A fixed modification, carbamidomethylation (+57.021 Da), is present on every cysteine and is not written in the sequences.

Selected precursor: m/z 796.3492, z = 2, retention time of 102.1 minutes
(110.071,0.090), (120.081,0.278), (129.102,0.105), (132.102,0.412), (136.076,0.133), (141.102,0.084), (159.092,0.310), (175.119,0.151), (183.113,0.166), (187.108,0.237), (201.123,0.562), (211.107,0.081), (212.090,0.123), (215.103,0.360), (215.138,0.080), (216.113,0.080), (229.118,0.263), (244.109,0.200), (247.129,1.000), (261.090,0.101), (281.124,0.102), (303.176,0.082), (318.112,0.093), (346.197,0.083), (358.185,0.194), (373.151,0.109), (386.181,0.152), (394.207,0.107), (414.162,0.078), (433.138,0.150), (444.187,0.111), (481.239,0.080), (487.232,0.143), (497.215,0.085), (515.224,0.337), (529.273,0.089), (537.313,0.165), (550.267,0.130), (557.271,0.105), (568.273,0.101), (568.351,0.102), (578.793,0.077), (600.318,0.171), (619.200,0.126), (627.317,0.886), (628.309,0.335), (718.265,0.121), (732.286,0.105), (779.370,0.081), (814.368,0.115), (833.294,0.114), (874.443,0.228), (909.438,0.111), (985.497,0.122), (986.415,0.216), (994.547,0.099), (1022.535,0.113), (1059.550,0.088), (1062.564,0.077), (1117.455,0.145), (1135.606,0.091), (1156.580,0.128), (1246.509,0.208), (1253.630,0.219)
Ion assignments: y_1 132.10, y_2 247.13, y_3 346.20, b_4 386.18, b_5 515.22, b_6 628.31, b_8 814.37, b_10 986.42, b_11 1117.46, b_12 1246.51, y_2-H2O 229.12, b_5-H2O 497.22, a_4 358.19, a_5 487.23, int(GME) 318.11, int(GWE) 373.15, int(EDGM) 433.14, int(AGWE) 444.19, W immonium 159.09
ID: AAGWEIGEDGMEVDL
Confidence: 0.99
Also possible: none
Mods: none
Formula: C68H102N16O26S
Calculated monoisotopic mass: 1590.6872 Da
Intensity explained: 39%
Bond coverage: 9 of 14
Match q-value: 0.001
Termini: one end was not made by the enzyme
Residues whose order the peaks leave open: A1-W4, G7-E8, D9-G10

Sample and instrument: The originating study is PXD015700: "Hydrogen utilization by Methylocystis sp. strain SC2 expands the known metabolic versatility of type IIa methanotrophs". organism=Methylocystis hydrogenophila. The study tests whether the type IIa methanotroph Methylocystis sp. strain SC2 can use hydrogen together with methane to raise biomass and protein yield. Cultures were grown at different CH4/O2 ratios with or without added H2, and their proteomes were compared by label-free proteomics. Protein digestion was performed with trypsin. Acquired on Q Exactive.